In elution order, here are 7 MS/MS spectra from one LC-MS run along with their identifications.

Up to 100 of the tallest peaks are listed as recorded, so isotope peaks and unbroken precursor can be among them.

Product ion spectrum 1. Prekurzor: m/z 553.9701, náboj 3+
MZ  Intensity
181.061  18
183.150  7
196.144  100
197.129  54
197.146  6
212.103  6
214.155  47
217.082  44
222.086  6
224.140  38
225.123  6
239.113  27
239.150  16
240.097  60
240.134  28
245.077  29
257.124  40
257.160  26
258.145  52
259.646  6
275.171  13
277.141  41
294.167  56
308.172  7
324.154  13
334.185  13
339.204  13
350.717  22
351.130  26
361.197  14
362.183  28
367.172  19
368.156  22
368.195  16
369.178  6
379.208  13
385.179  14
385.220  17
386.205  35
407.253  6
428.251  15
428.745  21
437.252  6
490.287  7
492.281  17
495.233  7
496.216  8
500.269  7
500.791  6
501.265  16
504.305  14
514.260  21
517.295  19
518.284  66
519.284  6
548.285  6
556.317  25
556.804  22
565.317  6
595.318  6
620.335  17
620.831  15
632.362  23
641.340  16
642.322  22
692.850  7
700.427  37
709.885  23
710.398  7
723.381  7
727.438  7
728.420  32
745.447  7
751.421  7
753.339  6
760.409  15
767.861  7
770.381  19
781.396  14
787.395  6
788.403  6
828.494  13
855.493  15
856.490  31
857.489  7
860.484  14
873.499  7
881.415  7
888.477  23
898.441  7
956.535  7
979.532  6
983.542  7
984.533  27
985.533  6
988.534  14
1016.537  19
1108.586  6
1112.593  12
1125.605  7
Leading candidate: QLHRPLQQQQQQK (very likely)
Chemical formula: C70H118N26O21
Peak annotations: {"214.16": "a2+", "224.14": "b2-H2O+", "225.12": "b2-NH3+", "257.12": "int QQ", "257.16": "y2-H2O+", "258.15": "y2-NH3+", "259.65": "b4-NH3++", "275.17": "y2+", "294.17": "int HR", "308.17": "b5-NH3++", "339.20": "int PLQ", "361.20": "b3-H2O+", "362.18": "b3-NH3+", "379.21": "b3+", "385.22": "y3-H2O+", "386.21": "y3-NH3+", "407.25": "int LHR", "428.25": "b7-H2O++", "428.75": "b7-NH3++", "437.25": "b7++", "492.28": "b8-H2O++", "504.31": "int LHRP", "514.26": "y4-NH3+", "517.30": "b4-H2O+", "518.28": "b4-NH3+", "519.28": "b4-NH3+ isotope", "556.32": "b9-H2O++", "556.80": "b9-NH3++", "565.32": "b9++", "595.32": "int PLQQQ", "620.34": "b10-H2O++", "632.36": "b5+", "642.32": "y5-NH3+", "709.89": "y11++", "723.38": "int PLQQQQ", "727.44": "b6-H2O+", "728.42": "b6-NH3+", "745.45": "b6+", "770.38": "y6-NH3+", "787.40": "y6+", "788.40": "y6+ isotope", "855.49": "b7-H2O+", "856.49": "b7-NH3+", "857.49": "b7-NH3+ isotope", "873.50": "b7+", "898.44": "y7-NH3+", "983.54": "b8-H2O+", "984.53": "b8-NH3+", "985.53": "b8-NH3+ isotope", "1108.59": "y9-NH3+", "1112.59": "b9-NH3+", "1125.61": "y9+"}

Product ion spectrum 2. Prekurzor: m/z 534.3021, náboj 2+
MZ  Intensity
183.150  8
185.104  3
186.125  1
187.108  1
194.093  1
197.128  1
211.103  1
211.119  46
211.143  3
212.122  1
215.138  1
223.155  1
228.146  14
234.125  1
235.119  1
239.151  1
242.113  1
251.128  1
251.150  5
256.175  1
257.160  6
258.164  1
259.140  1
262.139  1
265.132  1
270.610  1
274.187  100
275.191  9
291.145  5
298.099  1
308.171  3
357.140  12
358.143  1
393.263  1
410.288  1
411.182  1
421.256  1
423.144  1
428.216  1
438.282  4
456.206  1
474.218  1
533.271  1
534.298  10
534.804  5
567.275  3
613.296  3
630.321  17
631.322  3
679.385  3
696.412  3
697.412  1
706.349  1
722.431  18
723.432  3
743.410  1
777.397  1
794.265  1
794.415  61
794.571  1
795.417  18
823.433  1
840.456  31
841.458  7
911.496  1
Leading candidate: ARPLPSGDVR (near certain)
Chemical formula: C45H78N16O14
Peak annotations: {"183.15": "int PL-CO", "211.12": "b2-NH3+", "211.14": "int PL", "212.12": "b2-NH3+ isotope", "228.15": "b2+", "242.11": "int PSG", "256.18": "y2-H2O+", "257.16": "y2-NH3+", "258.16": "y2-NH3+ isotope", "274.19": "y2+", "275.19": "y2+ isotope", "308.17": "b3-NH3+", "357.14": "int PSGD", "358.14": "int PSGD isotope", "410.29": "a4+", "421.26": "b4-NH3+", "438.28": "b4+", "456.21": "int PSGDV", "534.30": "precursor++", "534.80": "precursor++ isotope", "567.28": "int PLPSGD", "613.30": "y6-NH3+", "630.32": "y6+", "631.32": "y6+ isotope", "679.39": "b7+", "743.41": "y7+", "794.42": "b8+", "795.42": "b8+ isotope", "823.43": "y8-NH3+", "840.46": "y8+", "841.46": "y8+ isotope"}

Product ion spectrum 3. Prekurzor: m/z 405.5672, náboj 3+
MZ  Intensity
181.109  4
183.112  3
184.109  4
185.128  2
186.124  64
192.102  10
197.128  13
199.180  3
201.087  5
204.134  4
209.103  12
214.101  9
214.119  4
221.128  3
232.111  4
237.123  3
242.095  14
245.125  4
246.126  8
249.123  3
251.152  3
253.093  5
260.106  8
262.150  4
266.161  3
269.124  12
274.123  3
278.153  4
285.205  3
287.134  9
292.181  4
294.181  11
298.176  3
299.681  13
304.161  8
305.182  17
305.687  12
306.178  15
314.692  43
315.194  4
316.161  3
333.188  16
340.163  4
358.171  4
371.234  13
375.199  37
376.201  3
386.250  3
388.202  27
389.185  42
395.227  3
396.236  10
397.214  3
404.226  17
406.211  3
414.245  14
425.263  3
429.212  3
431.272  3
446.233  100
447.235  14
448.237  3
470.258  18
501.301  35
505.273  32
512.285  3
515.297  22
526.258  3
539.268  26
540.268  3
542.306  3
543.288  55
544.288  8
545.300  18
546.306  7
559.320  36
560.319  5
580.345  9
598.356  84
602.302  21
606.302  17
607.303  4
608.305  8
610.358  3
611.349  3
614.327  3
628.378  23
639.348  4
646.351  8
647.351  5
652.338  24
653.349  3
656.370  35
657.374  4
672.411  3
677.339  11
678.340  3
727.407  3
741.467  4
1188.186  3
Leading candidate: RKEELLAAER (near certain)
Chemical formula: C51H91N17O17
Peak annotations: {"285.21": "b2+", "287.13": "y2-NH3+", "304.16": "y2+", "358.17": "y3-NH3+", "375.20": "y3+", "376.20": "y3+ isotope", "386.25": "a3+", "396.24": "b3-H2O+", "397.21": "b3-NH3+", "414.25": "b3+", "429.21": "y4-NH3+", "446.23": "y4+", "447.24": "y4+ isotope", "448.24": "y4+ 2nd isotope", "526.26": "b4-NH3+", "543.29": "b4+", "544.29": "b4+ isotope", "559.32": "y5+", "560.32": "y5+ isotope", "628.38": "a5+", "639.35": "b5-NH3+", "656.37": "b5+", "657.37": "b5+ isotope", "672.41": "y6+"}

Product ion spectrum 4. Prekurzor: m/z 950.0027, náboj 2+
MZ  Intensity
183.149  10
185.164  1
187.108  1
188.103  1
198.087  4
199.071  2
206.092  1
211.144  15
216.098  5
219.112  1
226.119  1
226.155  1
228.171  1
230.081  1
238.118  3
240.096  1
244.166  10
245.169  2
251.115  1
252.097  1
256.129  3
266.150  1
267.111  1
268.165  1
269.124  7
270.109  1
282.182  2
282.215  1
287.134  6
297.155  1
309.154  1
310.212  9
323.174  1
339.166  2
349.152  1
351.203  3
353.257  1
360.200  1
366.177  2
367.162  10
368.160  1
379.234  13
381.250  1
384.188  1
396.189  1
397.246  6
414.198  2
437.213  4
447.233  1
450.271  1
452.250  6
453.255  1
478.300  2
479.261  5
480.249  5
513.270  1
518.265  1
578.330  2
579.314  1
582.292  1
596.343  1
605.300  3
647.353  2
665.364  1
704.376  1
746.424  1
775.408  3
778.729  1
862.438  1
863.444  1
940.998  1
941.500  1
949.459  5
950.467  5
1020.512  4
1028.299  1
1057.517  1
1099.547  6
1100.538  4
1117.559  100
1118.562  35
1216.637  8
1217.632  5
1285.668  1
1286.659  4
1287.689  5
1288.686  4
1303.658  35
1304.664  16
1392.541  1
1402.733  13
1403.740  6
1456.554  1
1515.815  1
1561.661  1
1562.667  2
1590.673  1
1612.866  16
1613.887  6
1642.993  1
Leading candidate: QSAPLVSVPASSAVSASGQR (near certain)
Chemical formula: C79H135N25O29
Peak annotations: {"183.15": "int PL-CO", "187.11": "int VS", "188.10": "a2+", "198.09": "b2-H2O+", "199.07": "b2-NH3+", "211.14": "int PL", "216.10": "b2+", "238.12": "int SAP-H2O", "256.13": "int SAP", "268.17": "int VPA", "269.12": "b3-H2O+", "270.11": "b3-NH3+", "282.18": "int APL", "287.13": "b3+", "310.21": "int PLV", "360.20": "y3+", "366.18": "b4-H2O+", "367.16": "b4-NH3+", "381.25": "int APLV", "384.19": "b4+", "397.25": "int PLVS", "414.20": "int PASSA", "447.23": "y4+", "479.26": "b5-H2O+", "480.25": "b5-NH3+", "513.27": "int PASSAV", "518.27": "y5+", "578.33": "b6-H2O+", "579.31": "b6-NH3+", "596.34": "b6+", "605.30": "y6+", "665.36": "b7-H2O+", "704.38": "y7+", "775.41": "y8+", "862.44": "y9+", "863.44": "y9+ isotope", "941.00": "precursor-H2O++", "941.50": "precursor-H2O++ isotope", "1020.51": "y11+", "1099.55": "y12-H2O+", "1117.56": "y12+", "1118.56": "y12+ isotope", "1216.64": "y13+", "1217.63": "y13+ isotope", "1303.66": "y14+", "1304.66": "y14+ isotope", "1402.73": "y15+", "1403.74": "y15+ isotope", "1515.82": "y16+", "1612.87": "y17+"}

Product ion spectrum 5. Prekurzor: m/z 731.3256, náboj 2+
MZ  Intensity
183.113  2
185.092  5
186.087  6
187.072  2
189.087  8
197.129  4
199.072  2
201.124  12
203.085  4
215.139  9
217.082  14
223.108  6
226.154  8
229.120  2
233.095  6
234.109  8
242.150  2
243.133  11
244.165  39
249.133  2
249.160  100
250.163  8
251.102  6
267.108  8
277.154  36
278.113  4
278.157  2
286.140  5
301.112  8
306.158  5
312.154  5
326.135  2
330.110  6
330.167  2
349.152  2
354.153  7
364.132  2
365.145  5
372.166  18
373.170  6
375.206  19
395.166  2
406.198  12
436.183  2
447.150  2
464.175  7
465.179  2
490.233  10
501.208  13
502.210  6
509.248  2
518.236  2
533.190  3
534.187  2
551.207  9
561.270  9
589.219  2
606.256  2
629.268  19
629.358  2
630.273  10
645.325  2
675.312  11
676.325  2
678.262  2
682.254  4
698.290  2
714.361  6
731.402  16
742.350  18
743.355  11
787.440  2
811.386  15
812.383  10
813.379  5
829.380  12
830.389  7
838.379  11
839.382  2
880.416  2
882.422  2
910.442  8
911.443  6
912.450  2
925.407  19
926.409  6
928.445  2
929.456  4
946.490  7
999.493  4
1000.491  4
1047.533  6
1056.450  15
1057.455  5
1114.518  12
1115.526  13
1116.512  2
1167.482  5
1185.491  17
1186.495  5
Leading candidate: YLEMSYNADMPK (near certain)
Chemical formula: C64H96N14O21S2
Peak annotations: {"186.09": "int NA", "187.07": "int AD", "215.14": "int LE-CO", "223.11": "int SY-CO", "226.15": "y2-H2O+", "243.13": "int LE", "244.17": "y2+", "249.16": "a2+", "250.16": "a2+ isotope", "251.10": "int SY", "277.15": "b2+", "278.11": "int YN", "278.16": "b2+ isotope", "301.11": "int NAD", "349.15": "int YNA", "365.15": "int SYN", "375.21": "y3+", "406.20": "b3+", "436.18": "int SYNA", "464.18": "int YNAD", "465.18": "int YNAD isotope", "490.23": "y4+", "561.27": "y5+", "606.26": "b5-H2O+", "675.31": "y6+", "838.38": "y7+", "839.38": "y7+ isotope", "925.41": "y8+", "926.41": "y8+ isotope", "1056.45": "y9+", "1057.46": "y9+ isotope", "1167.48": "y10-H2O+", "1185.49": "y10+", "1186.50": "y10+ isotope"}

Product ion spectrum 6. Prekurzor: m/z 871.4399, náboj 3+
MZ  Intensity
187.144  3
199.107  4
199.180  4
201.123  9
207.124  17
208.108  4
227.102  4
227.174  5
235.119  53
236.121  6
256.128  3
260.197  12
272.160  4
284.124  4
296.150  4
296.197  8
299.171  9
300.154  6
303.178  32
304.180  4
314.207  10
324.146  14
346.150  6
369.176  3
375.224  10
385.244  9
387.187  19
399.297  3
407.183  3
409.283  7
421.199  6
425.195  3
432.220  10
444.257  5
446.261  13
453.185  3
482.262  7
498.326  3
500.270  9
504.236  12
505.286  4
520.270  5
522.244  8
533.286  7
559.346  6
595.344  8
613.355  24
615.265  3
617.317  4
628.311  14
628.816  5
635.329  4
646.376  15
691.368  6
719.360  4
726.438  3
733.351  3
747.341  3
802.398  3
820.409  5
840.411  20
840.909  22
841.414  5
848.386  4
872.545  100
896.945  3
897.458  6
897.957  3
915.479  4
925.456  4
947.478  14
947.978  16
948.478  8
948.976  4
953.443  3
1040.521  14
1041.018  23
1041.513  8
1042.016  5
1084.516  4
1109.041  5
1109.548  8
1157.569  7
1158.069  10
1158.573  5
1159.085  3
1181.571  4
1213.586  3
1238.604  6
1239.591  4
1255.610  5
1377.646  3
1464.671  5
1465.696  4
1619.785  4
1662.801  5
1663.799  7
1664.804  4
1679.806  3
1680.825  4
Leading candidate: AVQPHWTIPTPEGPPRTWEEQR (near certain)
Chemical formula: C118H174N34O34
Peak annotations: {"284.12": "int PEG", "299.17": "b3+", "303.18": "y2+", "304.18": "y2+ isotope", "407.18": "int HWT-H2O", "421.20": "int PHW", "425.20": "int HWT", "432.22": "y3+", "505.29": "a5+", "522.24": "int PHWT", "533.29": "b5+", "628.31": "y10++", "628.82": "y10++ isotope", "635.33": "int PHWTI", "691.37": "a6+", "719.36": "b6+", "747.34": "y5+", "802.40": "b7-H2O+", "820.41": "b7+", "840.41": "y14++", "840.91": "y14++ isotope", "841.41": "y14++ 2nd isotope", "848.39": "y6+", "896.95": "y15++", "915.48": "b8-H2O+", "947.48": "y16++", "947.98": "y16++ isotope", "948.48": "y16++ 2nd isotope", "948.98": "y16++ 3rd isotope", "1040.52": "y17++", "1041.02": "y17++ isotope", "1041.51": "y17++ 2nd isotope", "1042.02": "y17++ 3rd isotope", "1084.52": "y8-NH3+", "1109.04": "y18++", "1109.55": "y18++ isotope", "1157.57": "y19++", "1158.07": "y19++ isotope", "1158.57": "y19++ 2nd isotope", "1159.09": "y19++ 3rd isotope", "1181.57": "y9-NH3+", "1238.60": "y10-NH3+", "1255.61": "y10+", "1464.67": "y12-NH3+", "1662.80": "y14-NH3+", "1663.80": "y14-NH3+ isotope", "1664.80": "y14-NH3+ 2nd isotope", "1679.81": "y14+"}

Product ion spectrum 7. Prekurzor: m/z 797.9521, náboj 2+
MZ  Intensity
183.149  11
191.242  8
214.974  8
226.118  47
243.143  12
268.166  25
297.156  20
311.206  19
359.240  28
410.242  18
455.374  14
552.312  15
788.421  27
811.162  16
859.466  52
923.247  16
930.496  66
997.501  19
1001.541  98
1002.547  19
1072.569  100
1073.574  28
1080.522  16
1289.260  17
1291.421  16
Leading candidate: ALGPALAAAAGVSADALR (very likely)
Chemical formula: C69H119N21O22
Peak annotations: {"226.12": "int GPA", "268.17": "int LGP", "359.24": "y3+", "410.24": "b5+", "788.42": "y8+", "859.47": "y9+", "930.50": "y10+", "1001.54": "y11+", "1002.55": "y11+ isotope", "1072.57": "y12+", "1073.57": "y12+ isotope"}

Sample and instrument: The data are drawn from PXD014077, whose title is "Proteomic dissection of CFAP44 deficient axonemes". The sample was taken from Leishmania mexicana MHOM/GT/2001/U1103. Promastigotes extracted with 1% octylglucoside, then 1M NaCl; flagellar skeletons purified by sucrose gradient centrifugation; FASP tryptic digestion; LC-MS/MS on Q Exactive; label-free quantitation (SINQ). Recorded for this sample: strain: MHOM/GT/2001/U1103 Cas9 T7; material: flagellar skeletons (axonemes) of promastigotes; genotype: parental (Cas9 T7); extract: detergent- and salt-insoluble flagellar skeleton fraction. Protease for the digest: trypsin. The instrument in this experiment was Q Exactive; ions were fragmented by HCD.